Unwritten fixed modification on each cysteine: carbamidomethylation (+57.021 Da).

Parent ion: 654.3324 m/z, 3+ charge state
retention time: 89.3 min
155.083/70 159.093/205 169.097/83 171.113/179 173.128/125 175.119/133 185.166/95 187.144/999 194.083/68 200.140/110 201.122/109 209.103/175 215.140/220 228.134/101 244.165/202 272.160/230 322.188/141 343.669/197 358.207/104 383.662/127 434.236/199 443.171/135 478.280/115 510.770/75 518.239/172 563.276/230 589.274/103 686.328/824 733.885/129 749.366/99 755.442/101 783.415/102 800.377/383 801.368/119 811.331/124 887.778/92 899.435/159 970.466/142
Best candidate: TIGISTVSTMAVNPACNPK
Certainty: 0.99
Could also be: n/a
Modified residues: only the fixed ones | Calculated mass: 1959.9758 Da | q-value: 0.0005 | Protein match: Extra-cytoplasmic Solute Receptor protein (bug, Q1LR19) | Taxon: Cupriavidus metallidurans | Observed mass: 1959.975 Da | Cleavage: one end was not made by the enzyme | Order not shown by the fragments: T1-I2, I4-M10, P18-K19
What each peak is:
244.165 → y2+
358.207 → y3+
518.239 → y4+
589.274 → y5+
686.328 → y6+
343.669 → y6++
800.377 → y7+
899.435 → y8+
970.466 → y9+
215.140 → b2+
272.160 → b3+
187.144 → a2+
169.097 → internal PA
171.113 → internal IG
173.128 → internal IS-CO
201.122 → internal IS
443.171 → internal NPAC

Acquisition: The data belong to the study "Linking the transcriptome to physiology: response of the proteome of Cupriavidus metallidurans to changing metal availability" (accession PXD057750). Material from Cupriavidus metallidurans CH34 was analysed. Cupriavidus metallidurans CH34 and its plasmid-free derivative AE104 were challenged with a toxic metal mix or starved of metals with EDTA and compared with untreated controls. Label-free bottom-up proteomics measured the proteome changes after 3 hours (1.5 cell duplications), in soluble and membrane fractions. The sample: medium: Tris-buffered mineral salt medium with sodium gluconate. Protease for the digest: trypsin. Precursors were fragmented using HCD; instrument: Orbitrap Exploris 480.